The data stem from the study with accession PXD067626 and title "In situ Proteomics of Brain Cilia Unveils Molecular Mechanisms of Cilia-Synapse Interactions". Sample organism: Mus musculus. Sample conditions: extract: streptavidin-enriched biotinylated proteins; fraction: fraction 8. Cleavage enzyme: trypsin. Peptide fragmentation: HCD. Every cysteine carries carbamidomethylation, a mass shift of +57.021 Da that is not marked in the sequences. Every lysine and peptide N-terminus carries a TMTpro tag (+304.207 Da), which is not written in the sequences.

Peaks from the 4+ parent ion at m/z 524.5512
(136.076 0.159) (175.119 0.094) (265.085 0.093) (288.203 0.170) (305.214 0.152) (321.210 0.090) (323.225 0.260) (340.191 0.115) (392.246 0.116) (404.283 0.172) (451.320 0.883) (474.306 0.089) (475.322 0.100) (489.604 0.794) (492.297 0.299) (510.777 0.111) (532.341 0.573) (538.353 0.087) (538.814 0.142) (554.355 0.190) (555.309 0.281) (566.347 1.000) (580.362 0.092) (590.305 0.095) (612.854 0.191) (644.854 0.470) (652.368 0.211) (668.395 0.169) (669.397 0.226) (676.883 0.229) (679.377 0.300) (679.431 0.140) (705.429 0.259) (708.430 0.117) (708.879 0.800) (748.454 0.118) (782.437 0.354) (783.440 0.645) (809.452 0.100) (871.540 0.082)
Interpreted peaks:
ion	m/z
y1	451.32
y2	566.35
y3	679.43
y8(2+)	652.37
b1	404.28
b2	475.32
b3	532.34
b4	679.38
b7(2+)	538.81
b9(2+)	644.85
b10(2+)	708.88
intact tag	305.21
Putative IDs:
1. VAGM[+15.9949]LQRPDQLDK - almost certain, 99%
Modified residues: oxidation on M4 | Molecular formula: C78[13C]14H157N21[15N]4O27S | Calculated monoisotopic mass: 2094.1753 Da | Error: +0.2 ppm | Measured neutral mass: 2094.176 Da | Order not fixed by the main ion series: Q6-R7, P8-D9